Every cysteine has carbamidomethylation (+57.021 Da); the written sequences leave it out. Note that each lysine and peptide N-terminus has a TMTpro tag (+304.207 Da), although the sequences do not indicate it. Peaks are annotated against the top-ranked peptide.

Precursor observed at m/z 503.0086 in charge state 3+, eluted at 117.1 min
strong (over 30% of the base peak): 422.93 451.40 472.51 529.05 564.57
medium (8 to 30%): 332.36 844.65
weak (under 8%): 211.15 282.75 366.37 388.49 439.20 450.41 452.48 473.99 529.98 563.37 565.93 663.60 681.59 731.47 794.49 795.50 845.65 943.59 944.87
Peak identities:
y1 +K 451.40
y2 +I 564.57
y2²⁺ 282.75
y3 +V 663.60
y3²⁺ 332.36
b4 731.47
b5 +L 844.65
b5²⁺ 422.93
b6 +V 943.59
b6²⁺ 472.51
b7²⁺ +I 529.05
y1 isotope 452.48
b5 isotope 845.65
Assignment: VVDLLVIK [strong, 85%]
Molecular formula: C59[13C]14H129N11[15N]4O17 | Monoisotopic mass: 1506.0042 Da | Error: -0.1 ppm | Explained intensity: 93%

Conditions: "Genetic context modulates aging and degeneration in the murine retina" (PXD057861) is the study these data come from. Sample: Mus musculus. Sample conditions: material: retina; mixed conditions: nine mouse strains at 4, 12 and 18 months, both sexes, plus pooled carrier channel. Peptides were produced with trypsin as the protease. These are CID spectra acquired on Orbitrap Eclipse. Fragment m/z values are accurate only to about 0.5.